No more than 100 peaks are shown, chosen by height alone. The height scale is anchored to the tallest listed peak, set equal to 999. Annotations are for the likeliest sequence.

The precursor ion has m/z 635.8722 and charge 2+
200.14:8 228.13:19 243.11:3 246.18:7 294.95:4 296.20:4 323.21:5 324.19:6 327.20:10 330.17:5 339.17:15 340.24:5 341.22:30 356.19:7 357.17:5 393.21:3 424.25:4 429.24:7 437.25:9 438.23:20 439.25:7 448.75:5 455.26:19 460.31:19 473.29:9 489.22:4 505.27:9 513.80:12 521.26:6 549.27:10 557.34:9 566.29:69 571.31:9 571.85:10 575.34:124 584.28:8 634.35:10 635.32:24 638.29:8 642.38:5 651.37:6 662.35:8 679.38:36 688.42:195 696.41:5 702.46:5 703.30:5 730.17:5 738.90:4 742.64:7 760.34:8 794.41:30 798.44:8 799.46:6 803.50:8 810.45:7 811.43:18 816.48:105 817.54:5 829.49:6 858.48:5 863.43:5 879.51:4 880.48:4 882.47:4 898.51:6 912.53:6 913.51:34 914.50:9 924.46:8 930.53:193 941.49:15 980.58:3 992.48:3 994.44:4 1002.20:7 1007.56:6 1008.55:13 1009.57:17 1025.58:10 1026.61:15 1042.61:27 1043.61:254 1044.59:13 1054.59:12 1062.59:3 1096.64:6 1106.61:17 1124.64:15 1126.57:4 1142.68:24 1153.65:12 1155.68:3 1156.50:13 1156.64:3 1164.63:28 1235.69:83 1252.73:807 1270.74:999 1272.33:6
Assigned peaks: 460.31 is y3, 575.34 is y4, 688.42 is y5, 816.48 is y6, 930.53 is y7, 1043.61 is y8, 1142.68 is y9, 571.85 is y9++, 228.13 is b2, 341.22 is b3, 455.26 is b4, 696.41 is b6, 811.43 is b7, 1025.58 is b8, 1124.64 is b9, 557.34 is y4-H2O, 799.46 is y6-NH3, 912.53 is y7-H2O, 913.51 is y7-NH3, 513.80 is y8-NH3++, 323.21 is b3-H2O, 324.19 is b3-NH3, 437.25 is b4-H2O, 438.23 is b4-NH3, 566.29 is b5-NH3, 679.38 is b6-NH3, 794.41 is b7-NH3, 1007.56 is b8-H2O, 1008.55 is b8-NH3, 1106.61 is b9-H2O, 200.14 is a2, 1096.64 is a9, 1270.74 is prec, 327.20 is internal VLN, 356.19 is internal LNQ, 429.24 is internal DK(+86.04)V
Suggested sequence: QVLNQIDK(+86.04)VK
Probability correct: 90%
Modified residues: hydroxyisobutyrylation on K8
Theoretical neutral mass: 1269.7293 Da
Precursor mass error: +0.5 ppm
Share of listed intensity explained: 63%
Protein match: Alpha-2-HS-glycoprotein (Ahsg, P29699)
Protein positions: 58-67
Observed mass: 1269.730 Da

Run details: The sample derives from Mus musculus. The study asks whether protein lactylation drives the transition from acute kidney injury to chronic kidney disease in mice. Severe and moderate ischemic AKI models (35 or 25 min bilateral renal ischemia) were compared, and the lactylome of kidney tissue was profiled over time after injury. Sample details: material: kidney. Digestion of the proteins employed trypsin. Mass spectrometer: timsTOF Pro. Fragments with a clear isotope pattern were recalculated as singly charged ions.